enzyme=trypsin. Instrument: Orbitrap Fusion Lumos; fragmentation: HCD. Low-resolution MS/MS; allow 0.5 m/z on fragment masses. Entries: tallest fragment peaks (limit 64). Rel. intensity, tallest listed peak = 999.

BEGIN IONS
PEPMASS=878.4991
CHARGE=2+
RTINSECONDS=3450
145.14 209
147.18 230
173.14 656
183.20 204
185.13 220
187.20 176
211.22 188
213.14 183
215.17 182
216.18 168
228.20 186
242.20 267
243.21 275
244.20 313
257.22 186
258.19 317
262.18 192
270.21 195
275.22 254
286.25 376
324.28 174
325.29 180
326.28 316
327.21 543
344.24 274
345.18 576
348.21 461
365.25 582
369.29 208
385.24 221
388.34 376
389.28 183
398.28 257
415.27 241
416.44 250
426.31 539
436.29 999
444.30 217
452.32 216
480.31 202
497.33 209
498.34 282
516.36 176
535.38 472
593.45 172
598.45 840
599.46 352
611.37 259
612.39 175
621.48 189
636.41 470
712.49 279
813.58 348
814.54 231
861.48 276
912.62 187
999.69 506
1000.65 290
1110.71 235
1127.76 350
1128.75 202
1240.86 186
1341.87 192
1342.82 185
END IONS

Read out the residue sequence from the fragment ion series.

Charge 2+ and m/z 878.4991 put the neutral mass of the precursor at 1754.984 Da.

The y series is read from the C-terminus and starts from water plus a proton (19.018):
y1 147.18: +128.16 = K/Q
y2 275.22: +128.04 = K/Q
y3 388.34: +113.12 = L/I
y5 598.45: +210.11 = a mass that would fit L/I + P
y6 712.49: +114.04 = N
y7 813.58: +101.09 = T
y8 912.62: +99.04 = V
y9 999.69: +87.07 = S
y10 1127.76: +128.07 = K/Q
y11 1240.86: +113.10 = L/I
y12 1341.87: +101.01 = T
From: last y ion; to: whole peptide (MH+); difference: 414.12 = an unresolved gap

b series, read from the N-terminus, starting from a proton (1.007):
b2 173.14: +172.13 = a mass that would fit A + T, or D + G
b3 286.25: +113.11 = L/I
b4 415.27: +129.02 = E
b5 516.36: +101.09 = T

These singly charged ions give only part of the sequence: [172.13 Da]LETL(K/Q)SVTN[210.11 Da]L(K/Q)(K/Q). Read L as L or I.

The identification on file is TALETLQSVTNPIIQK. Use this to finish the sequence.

TA accounts for the 172.13 gap (calc. 172.085).
PI accounts for the 210.11 gap (calc. 210.137).
The whole peptide comes to 1754.978 Da, against 1754.984 measured.

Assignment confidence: 99%
Fragment ions: 147.18 is y(1), 275.22 is y(2), 388.34 is y(3), 598.45 is y(5), 712.49 is y(6), 813.58 is y(7), 912.62 is y(8), 999.69 is y(9), 1127.76 is y(10), 1240.86 is y(11), 1341.87 is y(12), 173.14 is b(2), 286.25 is b(3), 415.27 is b(4), 516.36 is b(5), 257.22 is y(2)-H2O, 1110.71 is y(10)-NH3, 498.34 is b(5)-H2O, 611.37 is b(6)-H2O, 145.14 is a(2), 258.19 is a(3), 599.46 is y(5) isotope, 814.54 is y(7) isotope, 1000.65 is y(9) isotope, 1128.75 is y(10) isotope, 1342.82 is y(12) isotope